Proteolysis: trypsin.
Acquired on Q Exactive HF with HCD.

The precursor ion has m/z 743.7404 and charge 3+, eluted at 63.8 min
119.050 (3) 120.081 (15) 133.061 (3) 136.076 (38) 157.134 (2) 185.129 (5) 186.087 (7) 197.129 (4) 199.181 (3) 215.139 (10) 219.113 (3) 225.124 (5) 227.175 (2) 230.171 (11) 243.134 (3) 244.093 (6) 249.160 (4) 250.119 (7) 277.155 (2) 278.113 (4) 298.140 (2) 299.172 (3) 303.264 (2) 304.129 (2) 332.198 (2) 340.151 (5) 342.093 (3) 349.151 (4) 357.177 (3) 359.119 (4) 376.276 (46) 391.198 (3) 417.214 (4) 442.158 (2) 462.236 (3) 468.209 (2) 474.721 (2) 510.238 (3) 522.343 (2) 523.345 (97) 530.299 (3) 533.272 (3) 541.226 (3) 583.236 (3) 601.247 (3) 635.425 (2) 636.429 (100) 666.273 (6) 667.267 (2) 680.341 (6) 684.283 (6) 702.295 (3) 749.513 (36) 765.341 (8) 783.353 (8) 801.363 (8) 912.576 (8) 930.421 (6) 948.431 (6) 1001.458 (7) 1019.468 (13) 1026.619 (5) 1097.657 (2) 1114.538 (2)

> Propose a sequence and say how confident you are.
ELDQDTVFALANYILFK[+229.1629] (prob. 0.99)

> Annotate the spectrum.
636.43 → y3
523.35 → y2
376.28 → y1
136.08 → immonium Y
749.51 → y4
120.08 → immonium F
1019.47 → b9
230.17 → intact tag
215.14 → a2
783.35 → b7-H2O
801.36 → b7
912.58 → y5
250.12 → NY-CO internal
1001.46 → b9-H2O
186.09 → AN internal
684.28 → b6-H2O
930.42 → b8-H2O
244.09 → DQ internal
948.43 → b8
1026.62 → y6
340.15 → b3-H2O
185.13 → AL internal
225.12 → b2-H2O
278.11 → NY internal
249.16 → YI-CO internal
349.15 → ANY internal
359.12 → DQD internal
462.24 → LANY internal
299.17 → LAN internal
357.18 → LDQ internal
199.18 → IL-CO internal
583.24 → b5-H2O
702.30 → b6
391.20 → NYI internal
243.13 → b2
601.25 → b5
219.11 → FA internal
468.21 → b4-H2O
1097.66 → y7
332.20 → FAL internal
157.13 → AL-CO internal
227.18 → IL internal
1114.54 → b10-H2O
277.16 → YI internal